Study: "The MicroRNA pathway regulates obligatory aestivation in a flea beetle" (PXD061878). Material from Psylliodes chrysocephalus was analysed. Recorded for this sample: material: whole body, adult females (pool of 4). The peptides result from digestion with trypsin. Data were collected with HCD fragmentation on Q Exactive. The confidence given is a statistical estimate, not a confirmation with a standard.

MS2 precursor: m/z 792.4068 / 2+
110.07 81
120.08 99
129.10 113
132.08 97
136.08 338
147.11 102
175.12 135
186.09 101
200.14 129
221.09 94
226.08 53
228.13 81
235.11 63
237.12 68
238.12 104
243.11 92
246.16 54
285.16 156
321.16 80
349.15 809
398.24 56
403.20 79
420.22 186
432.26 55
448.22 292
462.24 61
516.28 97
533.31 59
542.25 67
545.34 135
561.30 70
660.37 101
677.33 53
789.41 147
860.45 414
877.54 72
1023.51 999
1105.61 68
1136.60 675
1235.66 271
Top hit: YGQVIYAEDITGVR
Confidence: confident
Mods: none | Precursor error: -0.0 ppm | Measured neutral mass: 1582.799 Da
Peak assignments: 1023.51 -> y9, 349.15 -> b3, 1136.60 -> y10, 860.45 -> y8, 136.08 -> Imm-Y, 448.22 -> b4, 1235.66 -> y11, 420.22 -> a4, 285.16 -> internal GQV, 789.41 -> y7, 545.34 -> y5, 175.12 -> y1, 200.14 -> internal QV-CO, 186.09 -> internal GQ, 660.37 -> y6, 221.09 -> b2, 228.13 -> internal QV, 321.16 -> a3, 561.30 -> b5, 235.11 -> internal YA, 533.31 -> a5, 398.24 -> internal GQVI, 432.26 -> y4